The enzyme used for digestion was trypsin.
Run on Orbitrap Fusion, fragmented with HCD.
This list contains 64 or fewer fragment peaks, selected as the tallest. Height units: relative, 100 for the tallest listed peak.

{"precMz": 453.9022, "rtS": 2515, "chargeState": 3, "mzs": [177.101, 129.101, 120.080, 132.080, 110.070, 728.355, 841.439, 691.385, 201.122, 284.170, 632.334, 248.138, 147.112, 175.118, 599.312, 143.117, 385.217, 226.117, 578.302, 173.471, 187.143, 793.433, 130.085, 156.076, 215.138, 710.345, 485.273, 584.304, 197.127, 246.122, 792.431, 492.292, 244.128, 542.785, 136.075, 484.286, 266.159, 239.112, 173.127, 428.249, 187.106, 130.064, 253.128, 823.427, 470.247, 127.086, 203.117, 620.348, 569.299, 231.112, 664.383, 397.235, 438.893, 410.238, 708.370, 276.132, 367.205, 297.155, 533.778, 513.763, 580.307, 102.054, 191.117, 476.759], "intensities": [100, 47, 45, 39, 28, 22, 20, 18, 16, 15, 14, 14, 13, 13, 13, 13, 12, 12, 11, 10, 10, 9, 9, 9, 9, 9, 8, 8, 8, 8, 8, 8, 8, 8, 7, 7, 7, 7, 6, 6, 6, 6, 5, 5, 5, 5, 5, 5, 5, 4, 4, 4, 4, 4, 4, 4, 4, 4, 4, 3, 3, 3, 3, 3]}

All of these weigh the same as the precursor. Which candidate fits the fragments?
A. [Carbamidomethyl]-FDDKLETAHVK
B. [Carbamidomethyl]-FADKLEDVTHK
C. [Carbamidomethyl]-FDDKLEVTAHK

B: [Carbamidomethyl]-FADKLEDVTHK. How many b and y ions does each candidate match? 2 for A, 12 for B and 3 for C.

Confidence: 90%
Peaks accounted for:
a1: 177.101
y1-H2O: 129.101
imm F: 120.080
imm H: 110.070
y6: 728.355
y7: 841.439
internal VT: 201.122
y2: 284.170
b5: 632.334
a2: 248.138
y1: 147.112
y5: 599.312
y3: 385.217
y10^2: 578.302
y1-NH3: 130.085
y6-H2O: 710.345
y8^2: 485.273
internal DK: 244.128
y9^2: 542.785
y4: 484.286
y2-H2O: 266.159
internal TH: 239.112
internal VT-CO: 173.127
internal ADKL: 428.249
y7-H2O: 823.427
y10-H2O^2: 569.299
b2: 276.132
y3-H2O: 367.205
y9-H2O^2: 533.778
imm E: 102.054
y8-NH3^2: 476.759